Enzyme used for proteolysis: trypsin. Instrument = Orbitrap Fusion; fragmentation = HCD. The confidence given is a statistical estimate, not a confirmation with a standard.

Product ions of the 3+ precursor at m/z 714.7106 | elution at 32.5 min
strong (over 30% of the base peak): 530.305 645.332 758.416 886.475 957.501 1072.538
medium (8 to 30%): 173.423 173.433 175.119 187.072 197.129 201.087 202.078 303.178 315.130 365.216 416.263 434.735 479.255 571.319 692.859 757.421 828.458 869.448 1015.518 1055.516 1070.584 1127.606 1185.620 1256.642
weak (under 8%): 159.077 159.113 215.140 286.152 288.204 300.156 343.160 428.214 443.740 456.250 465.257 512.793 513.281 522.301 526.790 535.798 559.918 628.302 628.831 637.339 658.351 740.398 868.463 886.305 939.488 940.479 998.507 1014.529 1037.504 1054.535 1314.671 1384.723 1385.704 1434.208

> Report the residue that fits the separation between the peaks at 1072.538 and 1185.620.
The spacing comes out at 113.082. That corresponds to leucine or isoleucine (L/I), residue mass 113.084.

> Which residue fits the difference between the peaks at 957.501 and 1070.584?
The residue matching the gap of 113.083 is leucine or isoleucine (L/I), residue mass 113.084.

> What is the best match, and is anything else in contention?
KKQADSVAELGEQIDNLQR
Est. probability: 99%

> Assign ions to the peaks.
175.119,y1
303.178,y2
416.263,y3
530.305,y4
645.332,y5
758.416,y6
886.475,y7
443.740,y7++
1015.518,y8
1072.538,y9
1185.620,y10
1314.671,y11
1385.704,y12
571.319,b5
658.351,b6
757.421,b7
828.458,b8
957.501,b9
479.255,b9++
1070.584,b10
535.798,b10++
1127.606,b11
1256.642,b12
628.831,b12++
692.859,b13++
286.152,y2-NH3
513.281,y4-NH3
628.302,y5-NH3
868.463,y7-H2O
869.448,y7-NH3
434.735,y7-H2O++
1054.535,y9-H2O
1055.516,y9-NH3
740.398,b7-NH3
939.488,b9-H2O
940.479,b9-NH3
526.790,b10-H2O++
159.077,internal AD-CO
187.072,internal AD
201.087,internal AE
300.156,internal VAE
315.130,internal QAD
343.160,internal IDN
428.214,internal LGEQ

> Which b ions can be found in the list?
b5, b6, b7, b8, b9, b10, b11, b12 and b13.

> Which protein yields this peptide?
LOW QUALITY PROTEIN: myosin heavy chain, fast skeletal muscle (LOC106569812, A0ABM3CV64, Salmo salar), residues 1204 to 1222; the same sequence is also encoded elsewhere (other genes: 35).

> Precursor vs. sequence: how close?
A theoretical m/z of 714.7098 puts the error at +1.1 ppm.

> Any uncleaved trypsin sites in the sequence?
The number of missed sites is 2: after K1 and K2.